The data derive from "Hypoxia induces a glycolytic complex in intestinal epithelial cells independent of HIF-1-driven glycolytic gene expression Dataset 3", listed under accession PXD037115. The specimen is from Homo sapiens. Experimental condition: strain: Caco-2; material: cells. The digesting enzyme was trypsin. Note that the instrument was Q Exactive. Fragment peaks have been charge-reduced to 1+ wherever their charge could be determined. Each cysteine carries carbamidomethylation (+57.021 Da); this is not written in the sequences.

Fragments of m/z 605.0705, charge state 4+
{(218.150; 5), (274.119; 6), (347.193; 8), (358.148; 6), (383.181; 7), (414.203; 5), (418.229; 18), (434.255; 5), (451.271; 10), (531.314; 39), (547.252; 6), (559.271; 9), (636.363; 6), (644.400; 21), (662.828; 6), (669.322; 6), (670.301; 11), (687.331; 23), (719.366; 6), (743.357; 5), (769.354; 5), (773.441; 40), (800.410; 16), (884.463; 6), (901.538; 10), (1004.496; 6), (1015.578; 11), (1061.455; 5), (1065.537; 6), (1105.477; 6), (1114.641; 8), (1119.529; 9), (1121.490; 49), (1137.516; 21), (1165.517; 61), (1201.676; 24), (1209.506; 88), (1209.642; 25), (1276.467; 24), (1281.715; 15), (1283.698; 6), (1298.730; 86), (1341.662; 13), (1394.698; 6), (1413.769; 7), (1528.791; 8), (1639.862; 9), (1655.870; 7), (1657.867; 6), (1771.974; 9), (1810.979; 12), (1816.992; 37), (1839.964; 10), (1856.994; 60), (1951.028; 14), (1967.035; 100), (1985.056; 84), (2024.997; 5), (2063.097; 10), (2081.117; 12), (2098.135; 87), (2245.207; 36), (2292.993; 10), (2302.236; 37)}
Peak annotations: 218.150 y2 | 347.193 y3 | 418.229 y4 | 451.271 y8 2+ | 531.314 y5 | 636.363 y12 2+ | 644.400 y6 | 773.441 y7 | 901.538 y8 | 1639.862 y15-H2O | 1657.867 y15 | 1839.964 y17-H2O | 2081.117 y19-H2O
Peptide: NGFIQSLK[Formyl]DDPSVSKEILAEAK
ID confidence: 0.20
Alternative assignments: NGFIQS[Formyl]LKDDPSVSKEILAEAK (0.10)
Too few site-determining ions to place the modification firmly.